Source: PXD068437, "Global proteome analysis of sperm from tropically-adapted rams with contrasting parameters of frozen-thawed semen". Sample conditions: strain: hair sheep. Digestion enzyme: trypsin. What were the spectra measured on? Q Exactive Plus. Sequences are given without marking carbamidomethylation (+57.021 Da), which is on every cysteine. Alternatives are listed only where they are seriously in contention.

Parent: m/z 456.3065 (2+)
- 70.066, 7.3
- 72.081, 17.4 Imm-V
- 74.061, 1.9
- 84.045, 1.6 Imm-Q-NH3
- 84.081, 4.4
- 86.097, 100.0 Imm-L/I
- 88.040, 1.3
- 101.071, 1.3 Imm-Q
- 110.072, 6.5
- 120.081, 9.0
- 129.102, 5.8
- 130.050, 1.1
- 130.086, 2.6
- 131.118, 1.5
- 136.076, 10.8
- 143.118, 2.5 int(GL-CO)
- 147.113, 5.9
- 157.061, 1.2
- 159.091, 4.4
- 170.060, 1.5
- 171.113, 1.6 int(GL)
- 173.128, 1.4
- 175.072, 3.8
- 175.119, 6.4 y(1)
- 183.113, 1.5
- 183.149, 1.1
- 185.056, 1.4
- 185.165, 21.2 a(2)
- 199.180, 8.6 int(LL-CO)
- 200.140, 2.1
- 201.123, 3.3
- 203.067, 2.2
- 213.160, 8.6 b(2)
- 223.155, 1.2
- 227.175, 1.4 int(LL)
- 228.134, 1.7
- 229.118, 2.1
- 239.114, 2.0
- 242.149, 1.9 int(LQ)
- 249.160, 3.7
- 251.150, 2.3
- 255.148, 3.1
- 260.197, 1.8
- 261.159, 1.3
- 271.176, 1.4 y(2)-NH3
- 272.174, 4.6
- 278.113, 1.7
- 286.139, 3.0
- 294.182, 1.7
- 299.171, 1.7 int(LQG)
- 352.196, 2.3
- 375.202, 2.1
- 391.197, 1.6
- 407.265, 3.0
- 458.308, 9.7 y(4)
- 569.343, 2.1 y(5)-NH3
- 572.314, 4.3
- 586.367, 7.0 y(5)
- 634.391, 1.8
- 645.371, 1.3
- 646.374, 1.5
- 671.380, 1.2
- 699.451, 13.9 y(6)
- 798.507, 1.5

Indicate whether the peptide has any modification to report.
No reportable modification.

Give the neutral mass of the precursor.
910.598 Da, found by subtracting 1.00728 from the m/z and multiplying the difference by 2.

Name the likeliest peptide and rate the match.
#1 LVLQGLLR | almost certain, 99%

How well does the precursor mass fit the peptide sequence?
Computed m/z 456.3055, giving +2.3 ppm error.

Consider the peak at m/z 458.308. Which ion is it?
The annotation at m/z 458.308 is y(4), which stands for the last 4 residues (GLLR), charge 1+.

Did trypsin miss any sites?
It has none.